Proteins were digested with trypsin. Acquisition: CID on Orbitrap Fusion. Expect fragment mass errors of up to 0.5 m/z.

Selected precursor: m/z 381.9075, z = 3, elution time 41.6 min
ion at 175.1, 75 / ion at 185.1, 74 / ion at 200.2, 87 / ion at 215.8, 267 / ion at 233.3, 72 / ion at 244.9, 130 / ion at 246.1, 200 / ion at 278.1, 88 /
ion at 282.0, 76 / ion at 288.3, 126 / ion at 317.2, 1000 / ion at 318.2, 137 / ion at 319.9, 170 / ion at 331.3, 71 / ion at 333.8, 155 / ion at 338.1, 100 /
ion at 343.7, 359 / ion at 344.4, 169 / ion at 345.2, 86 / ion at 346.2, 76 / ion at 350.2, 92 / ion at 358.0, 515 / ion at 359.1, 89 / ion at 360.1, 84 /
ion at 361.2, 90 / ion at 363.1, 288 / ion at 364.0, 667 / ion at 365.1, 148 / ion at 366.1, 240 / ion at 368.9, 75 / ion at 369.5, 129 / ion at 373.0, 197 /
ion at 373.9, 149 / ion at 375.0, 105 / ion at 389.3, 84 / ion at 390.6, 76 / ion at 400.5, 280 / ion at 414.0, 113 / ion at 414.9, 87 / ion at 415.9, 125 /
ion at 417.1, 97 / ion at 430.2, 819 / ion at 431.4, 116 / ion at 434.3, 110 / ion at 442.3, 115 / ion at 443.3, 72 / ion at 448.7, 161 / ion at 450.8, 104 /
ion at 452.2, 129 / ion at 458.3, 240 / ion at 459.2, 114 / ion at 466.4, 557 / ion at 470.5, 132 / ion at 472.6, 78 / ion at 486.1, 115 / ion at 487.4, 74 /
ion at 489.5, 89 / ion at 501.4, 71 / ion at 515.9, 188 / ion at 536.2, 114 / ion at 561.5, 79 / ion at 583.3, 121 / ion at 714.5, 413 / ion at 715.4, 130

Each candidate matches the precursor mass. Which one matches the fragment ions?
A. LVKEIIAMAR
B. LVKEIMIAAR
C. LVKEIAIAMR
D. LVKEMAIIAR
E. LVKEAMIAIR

LVKEIMIAAR (B).

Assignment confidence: 90%
Runners-up: LVKEIMLAAR (prob. 10%)
Fragment assignments for the leading candidate: 175.1 [y_1]; 185.1 [a_2]; 215.8 [y_4++]; 246.1 [y_2]; 317.2 [y_3]; 358.0 [b_6++]; 430.2 [y_4]; 442.3 [a_4]; 466.4 [y_8++]; 515.9 [y_9++]; 561.5 [y_5]; 583.3 [b_5]; 714.5 [b_6]; 715.4 [b_6 13C]